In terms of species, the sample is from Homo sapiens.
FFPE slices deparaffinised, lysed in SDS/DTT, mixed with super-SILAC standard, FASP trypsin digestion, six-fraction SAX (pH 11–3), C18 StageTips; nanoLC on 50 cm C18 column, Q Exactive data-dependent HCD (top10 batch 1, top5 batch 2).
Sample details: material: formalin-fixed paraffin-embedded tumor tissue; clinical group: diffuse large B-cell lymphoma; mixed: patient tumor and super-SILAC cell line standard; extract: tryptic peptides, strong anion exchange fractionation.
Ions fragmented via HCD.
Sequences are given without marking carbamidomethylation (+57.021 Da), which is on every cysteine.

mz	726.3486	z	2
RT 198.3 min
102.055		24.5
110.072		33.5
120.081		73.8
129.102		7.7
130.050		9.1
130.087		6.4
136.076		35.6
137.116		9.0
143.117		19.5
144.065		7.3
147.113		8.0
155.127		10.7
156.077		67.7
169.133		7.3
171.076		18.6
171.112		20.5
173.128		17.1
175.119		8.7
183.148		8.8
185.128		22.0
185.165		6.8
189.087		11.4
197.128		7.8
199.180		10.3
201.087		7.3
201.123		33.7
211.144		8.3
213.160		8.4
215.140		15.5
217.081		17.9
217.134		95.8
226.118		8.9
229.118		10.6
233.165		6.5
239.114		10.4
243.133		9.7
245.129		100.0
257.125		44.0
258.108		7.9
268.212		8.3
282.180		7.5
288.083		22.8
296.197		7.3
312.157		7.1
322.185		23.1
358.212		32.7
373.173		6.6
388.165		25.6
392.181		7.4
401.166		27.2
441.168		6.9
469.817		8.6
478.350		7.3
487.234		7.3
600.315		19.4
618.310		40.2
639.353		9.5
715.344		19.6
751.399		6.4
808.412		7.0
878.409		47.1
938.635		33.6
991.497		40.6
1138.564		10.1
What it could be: {"N(+0.98)TPFLYDLVMTH": "99%"}
Mods: deamidation on N1; Calculated monoisotopic mass: 1450.6803 Da; Precursor mass error: +1.6 ppm; Intensity explained: 43%; Measured neutral mass: 1450.683 Da; Stretches of unproven order: N1-T2
Ions assigned:
102.055		24.5 none
110.072		33.5 Imm-H
120.081		73.8 Imm-F
129.102		7.7 none
130.050		9.1 none
130.087		6.4 none
136.076		35.6 Imm-Y
137.116		9.0 none
143.117		19.5 none
144.065		7.3 none
147.113		8.0 none
155.127		10.7 none
156.077		67.7 y1
169.133		7.3 none
171.076		18.6 none
171.112		20.5 none
173.128		17.1 none
175.119		8.7 none
183.148		8.8 none
185.128		22.0 none
185.165		6.8 none
189.087		11.4 a2
197.128		7.8 none
199.180		10.3 none
201.087		7.3 none
201.123		33.7 none
211.144		8.3 none
213.160		8.4 none
215.140		15.5 none
217.081		17.9 b2
217.134		95.8 none
226.118		8.9 none
229.118		10.6 none
233.165		6.5 none
239.114		10.4 y2-H2O
243.133		9.7 none
245.129		100.0 none
257.125		44.0 y2
258.108		7.9 none
268.212		8.3 none
282.180		7.5 none
288.083		22.8 none
296.197		7.3 none
312.157		7.1 none
322.185		23.1 none
358.212		32.7 internal-PFL
373.173		6.6 none
388.165		25.6 y3
392.181		7.4 internal-LYD
401.166		27.2 none
441.168		6.9 none
469.817		8.6 none
478.350		7.3 none
487.234		7.3 y4
600.315		19.4 y5
618.310		40.2 y10++
639.353		9.5 none
715.344		19.6 y6
751.399		6.4 none
808.412		7.0 none
878.409		47.1 y7
938.635		33.6 none
991.497		40.6 y8
1138.564		10.1 y9